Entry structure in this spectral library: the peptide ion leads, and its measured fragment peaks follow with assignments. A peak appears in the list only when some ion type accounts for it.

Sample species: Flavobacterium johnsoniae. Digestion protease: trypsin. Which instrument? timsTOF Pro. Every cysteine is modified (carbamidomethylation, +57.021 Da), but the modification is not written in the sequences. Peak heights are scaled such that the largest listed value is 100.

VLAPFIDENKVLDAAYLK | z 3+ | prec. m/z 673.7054
565.34 | 2 [y5+]
567.83 | 5 [y10++]
602.99 | 16 [y16+++]
680.37 | 4 [y6+]
793.44 | 6 [y7+]
798.94 | 1 [b15++]
892.52 | 4 [y8+]
894.98 | 2 [y16-H2O++]
1491.80 | 5 [y13+]
1638.87 | 8 [y14+]
1735.93 | 100 [y15+]
1806.96 | 85 [y16+]
1920.05 | 18 [y17+]
Chance of being right: 0.99

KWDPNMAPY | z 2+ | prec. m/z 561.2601
279.13 | 48 [y2+]
327.13 | 2 [internal DPN]
350.17 | 3 [y3+]
413.68 | 2 [b7-NH3++]
414.18 | 7 [internal PNMA]
430.21 | 18 [b3+]
458.17 | 5 [internal DPNM]
527.26 | 3 [b4+]
641.30 | 25 [b5+]
755.31 | 5 [b6-NH3+]
772.34 | 26 [b6+]
815.38 | 21 [a7+]
826.36 | 15 [b7-NH3+]
843.38 | 100 [b7+]
Chance of being right: 0.99